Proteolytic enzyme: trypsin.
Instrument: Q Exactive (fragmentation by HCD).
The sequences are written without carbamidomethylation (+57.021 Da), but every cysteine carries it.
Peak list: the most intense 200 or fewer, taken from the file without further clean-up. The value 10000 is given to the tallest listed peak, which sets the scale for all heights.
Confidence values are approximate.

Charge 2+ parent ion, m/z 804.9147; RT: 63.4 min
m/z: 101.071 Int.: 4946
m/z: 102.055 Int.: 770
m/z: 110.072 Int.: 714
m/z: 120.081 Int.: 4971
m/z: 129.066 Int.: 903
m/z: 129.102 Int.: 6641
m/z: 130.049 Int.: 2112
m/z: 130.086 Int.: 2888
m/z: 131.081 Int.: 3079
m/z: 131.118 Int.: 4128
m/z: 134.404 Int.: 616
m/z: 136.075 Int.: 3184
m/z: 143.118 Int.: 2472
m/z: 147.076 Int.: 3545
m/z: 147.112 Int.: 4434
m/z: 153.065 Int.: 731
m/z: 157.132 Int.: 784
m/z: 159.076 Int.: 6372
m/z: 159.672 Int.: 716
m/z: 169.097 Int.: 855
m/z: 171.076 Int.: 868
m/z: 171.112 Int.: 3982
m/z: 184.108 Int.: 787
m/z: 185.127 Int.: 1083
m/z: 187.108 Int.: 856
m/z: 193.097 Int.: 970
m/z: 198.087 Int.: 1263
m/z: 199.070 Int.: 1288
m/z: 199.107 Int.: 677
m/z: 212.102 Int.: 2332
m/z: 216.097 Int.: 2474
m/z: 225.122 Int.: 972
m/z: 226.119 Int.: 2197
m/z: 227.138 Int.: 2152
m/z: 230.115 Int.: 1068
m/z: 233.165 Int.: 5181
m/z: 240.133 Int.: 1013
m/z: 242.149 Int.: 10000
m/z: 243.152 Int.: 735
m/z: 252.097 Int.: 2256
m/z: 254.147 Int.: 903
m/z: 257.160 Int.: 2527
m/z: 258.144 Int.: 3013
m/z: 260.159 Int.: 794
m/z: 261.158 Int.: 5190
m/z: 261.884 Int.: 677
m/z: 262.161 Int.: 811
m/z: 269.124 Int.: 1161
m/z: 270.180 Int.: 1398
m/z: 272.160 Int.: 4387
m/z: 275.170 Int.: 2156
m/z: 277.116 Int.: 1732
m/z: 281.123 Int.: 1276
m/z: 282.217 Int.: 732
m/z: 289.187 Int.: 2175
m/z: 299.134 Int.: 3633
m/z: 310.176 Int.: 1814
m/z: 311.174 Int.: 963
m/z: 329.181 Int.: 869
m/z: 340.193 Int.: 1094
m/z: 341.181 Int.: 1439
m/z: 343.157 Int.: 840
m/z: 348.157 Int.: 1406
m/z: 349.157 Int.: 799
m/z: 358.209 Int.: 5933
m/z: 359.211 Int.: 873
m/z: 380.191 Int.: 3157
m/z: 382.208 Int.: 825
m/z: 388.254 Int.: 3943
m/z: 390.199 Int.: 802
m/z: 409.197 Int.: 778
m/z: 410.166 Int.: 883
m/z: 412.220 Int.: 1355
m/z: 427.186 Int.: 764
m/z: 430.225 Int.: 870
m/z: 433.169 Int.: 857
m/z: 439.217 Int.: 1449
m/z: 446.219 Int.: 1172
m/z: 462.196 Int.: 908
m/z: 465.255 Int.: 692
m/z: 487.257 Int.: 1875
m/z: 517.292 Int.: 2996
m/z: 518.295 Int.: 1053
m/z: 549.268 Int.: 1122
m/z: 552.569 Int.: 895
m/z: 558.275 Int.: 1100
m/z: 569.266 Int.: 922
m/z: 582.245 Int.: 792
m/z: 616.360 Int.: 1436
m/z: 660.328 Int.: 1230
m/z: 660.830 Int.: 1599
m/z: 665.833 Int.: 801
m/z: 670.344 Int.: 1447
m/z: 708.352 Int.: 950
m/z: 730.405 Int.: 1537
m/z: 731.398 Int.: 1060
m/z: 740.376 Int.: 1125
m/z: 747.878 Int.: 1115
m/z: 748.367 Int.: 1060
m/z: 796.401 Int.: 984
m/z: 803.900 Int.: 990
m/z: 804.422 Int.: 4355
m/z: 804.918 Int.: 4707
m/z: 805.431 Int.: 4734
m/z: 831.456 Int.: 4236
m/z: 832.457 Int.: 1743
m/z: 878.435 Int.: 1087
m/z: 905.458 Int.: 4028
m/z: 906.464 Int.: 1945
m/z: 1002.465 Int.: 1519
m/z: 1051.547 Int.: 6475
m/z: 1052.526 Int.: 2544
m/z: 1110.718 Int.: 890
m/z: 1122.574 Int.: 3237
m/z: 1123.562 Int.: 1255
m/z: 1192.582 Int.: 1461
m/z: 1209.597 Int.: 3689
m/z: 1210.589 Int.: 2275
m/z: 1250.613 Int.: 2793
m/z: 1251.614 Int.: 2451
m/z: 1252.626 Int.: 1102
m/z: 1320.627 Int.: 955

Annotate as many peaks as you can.
imm Q 101.071
imm E 102.055
y1-H2O 129.102
y1-NH3 130.086
a2 131.081
imm Y 136.075
y1 147.112
b2 159.076
internal SAG-H2O 198.087
internal SAG 216.097
b3-H2O 254.147
y2-H2O 257.160
y2-NH3 258.144
b3 272.160
y2 275.170
internal LQS 329.181
internal NVE 343.157
b4-H2O 382.208
y3 388.254
b5 487.257
y4 517.292
y4 13C 518.295
y5 616.360
y12-H2O^2 660.328
y12-NH3^2 660.830
y6 730.405
prec-NH3^2 796.401
y7 831.456
y7 13C 832.457
y9 1051.547
y10 1122.574
y11-NH3 1192.582
y11 1209.597
y12-NH3 1320.627

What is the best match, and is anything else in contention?
SALQSAGYTNVEIQK
Match probability: 0.99

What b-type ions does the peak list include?
b2, b3 and b5.

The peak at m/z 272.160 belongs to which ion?
The peak at m/z 272.160 comes from b3, that is, the first 3 residues (SAL), charge 1+.

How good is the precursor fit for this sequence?
The theoretical value, m/z 804.9150, yields a relative error of -0.4 ppm.